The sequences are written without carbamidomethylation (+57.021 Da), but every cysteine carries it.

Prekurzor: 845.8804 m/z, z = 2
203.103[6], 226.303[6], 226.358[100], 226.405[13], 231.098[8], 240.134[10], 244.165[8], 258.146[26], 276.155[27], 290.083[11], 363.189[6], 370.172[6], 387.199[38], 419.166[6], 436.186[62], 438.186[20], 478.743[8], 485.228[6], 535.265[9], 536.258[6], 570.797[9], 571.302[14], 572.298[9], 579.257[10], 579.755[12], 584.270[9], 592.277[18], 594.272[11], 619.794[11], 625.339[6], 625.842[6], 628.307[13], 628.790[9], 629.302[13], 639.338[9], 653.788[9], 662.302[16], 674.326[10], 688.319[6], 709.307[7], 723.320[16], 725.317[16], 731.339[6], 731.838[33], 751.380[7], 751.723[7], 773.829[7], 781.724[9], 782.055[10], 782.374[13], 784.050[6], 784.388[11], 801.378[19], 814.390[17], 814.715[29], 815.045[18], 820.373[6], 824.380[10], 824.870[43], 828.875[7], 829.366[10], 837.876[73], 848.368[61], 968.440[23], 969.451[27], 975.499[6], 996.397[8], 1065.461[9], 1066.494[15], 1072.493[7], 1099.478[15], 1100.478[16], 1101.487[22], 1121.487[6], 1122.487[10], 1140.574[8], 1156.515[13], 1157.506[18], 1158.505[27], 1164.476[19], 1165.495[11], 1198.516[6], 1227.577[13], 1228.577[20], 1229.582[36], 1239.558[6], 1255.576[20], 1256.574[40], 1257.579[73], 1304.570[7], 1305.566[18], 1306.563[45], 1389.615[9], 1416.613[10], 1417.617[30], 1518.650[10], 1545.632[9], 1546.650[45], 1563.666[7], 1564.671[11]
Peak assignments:
* 203.103 = a2
* 231.098 = b2
* 258.146 = y2-18
* 276.155 = y2
* 370.172 = b3-17
* 387.199 = b3
* 419.166 = y3-17
* 436.186 = y3
* 592.277 = y5
* 628.307 = b6
* 723.320 = y6
* 782.374 = b8
* 968.440 = b10
* 969.451 = b10 13C
* 1099.478 = b11
* 1100.478 = b11 13C
* 1101.487 = b11 13C2
* 1156.515 = b12
* 1227.577 = a13
* 1255.576 = b13
* 1304.570 = y13
Peptide matches:
* TERPSGPGGEMGVCEK 0.99
Formula: C67H111N21O26S2; Theoretical neutral mass: 1689.7451 Da; Share of listed intensity explained: 23%; Bond coverage: 9 of 15; Precursor neutral mass: 1689.746 Da; Residues whose order the peaks leave open: T1-E2, P4-G6, P7-G8, G9-E10, E15-K16

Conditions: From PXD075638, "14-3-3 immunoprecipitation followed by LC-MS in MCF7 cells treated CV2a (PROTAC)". The sample material stems from Homo sapiens. Sample details: strain: MCF7; material: cells; extract: pan-14-3-3 immunoprecipitation. The proteins underwent trypsin digestion. Spectra were acquired by HCD fragmentation; the instrument was Orbitrap Exploris 480.